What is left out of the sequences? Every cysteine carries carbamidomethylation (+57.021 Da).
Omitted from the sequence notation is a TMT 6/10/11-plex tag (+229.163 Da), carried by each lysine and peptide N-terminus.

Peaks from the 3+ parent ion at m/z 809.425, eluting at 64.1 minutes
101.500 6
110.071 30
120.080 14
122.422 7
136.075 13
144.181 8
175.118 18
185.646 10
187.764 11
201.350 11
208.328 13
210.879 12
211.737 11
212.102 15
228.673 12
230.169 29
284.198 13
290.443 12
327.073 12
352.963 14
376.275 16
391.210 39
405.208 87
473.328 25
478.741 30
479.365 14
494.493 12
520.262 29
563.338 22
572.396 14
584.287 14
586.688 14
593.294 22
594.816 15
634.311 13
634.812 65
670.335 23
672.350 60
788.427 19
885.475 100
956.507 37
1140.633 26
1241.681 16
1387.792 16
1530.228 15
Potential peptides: {"GAQADHFTQTALAPGTEVQVR": 0.90}
Protein: Prostaglandin E synthase 3 like (GFM2, A0ABI7WPD0) | Taxon: Felis catus | Neutral mass: 2425.253 Da
Fragment ions: {"110.071": "imm(H)", "120.080": "imm(F)", "175.118": "y1", "230.169": "intact tag", "405.208": "b6²⁺", "478.741": "b7²⁺", "520.262": "b8-H2O²⁺", "584.287": "b9-H2O²⁺", "593.294": "b9²⁺", "634.812": "b10-H2O²⁺", "670.335": "b11-H2O²⁺", "672.350": "b5", "788.427": "y7", "885.475": "y8", "956.507": "y9", "1140.633": "y11", "1241.681": "y12"}

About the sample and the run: Origin (species): Felis catus. Experimental condition: material: kidney cortex. Proteolysis: trypsin. MS instrument: Orbitrap Fusion Lumos.